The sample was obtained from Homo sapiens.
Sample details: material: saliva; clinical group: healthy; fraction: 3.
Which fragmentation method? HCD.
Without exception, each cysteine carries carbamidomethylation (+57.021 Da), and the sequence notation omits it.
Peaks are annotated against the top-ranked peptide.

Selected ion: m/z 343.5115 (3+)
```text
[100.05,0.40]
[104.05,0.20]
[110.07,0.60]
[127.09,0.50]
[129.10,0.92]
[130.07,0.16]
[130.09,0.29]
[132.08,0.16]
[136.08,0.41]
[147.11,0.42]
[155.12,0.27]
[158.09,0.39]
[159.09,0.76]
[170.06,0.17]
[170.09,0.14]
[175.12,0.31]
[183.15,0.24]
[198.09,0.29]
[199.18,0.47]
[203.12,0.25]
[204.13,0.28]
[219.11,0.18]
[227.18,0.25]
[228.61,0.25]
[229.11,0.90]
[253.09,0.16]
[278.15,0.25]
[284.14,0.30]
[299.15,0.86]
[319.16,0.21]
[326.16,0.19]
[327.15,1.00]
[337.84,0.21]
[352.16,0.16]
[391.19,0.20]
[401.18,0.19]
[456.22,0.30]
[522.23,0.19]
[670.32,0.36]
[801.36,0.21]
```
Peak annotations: M immonium 104.05; H immonium 110.07; y1-H2O 129.10; y1-NH3 130.09; y1 147.11; y2 204.13; y4^2 228.61; b4-NH3^2 229.11; internal HD 253.09; y5^2 278.15; y3 319.16; y6-NH3^2 327.15; precursor-NH3^3 337.84; internal DVH 352.16; y7^2 401.18; y4 456.22; y6 670.32; y7 801.36
First choice: KVMDVHDGK, 99%
Mods: none; Formula: C43H73N13O14S; Intensity explained: 50%; Backbone bonds with an ion: 7 of 8; From protein: Keratin, type I cytoskeletal 14 (KRT14, P02533); Residues: 451-459; Measured neutral mass: 1027.513 Da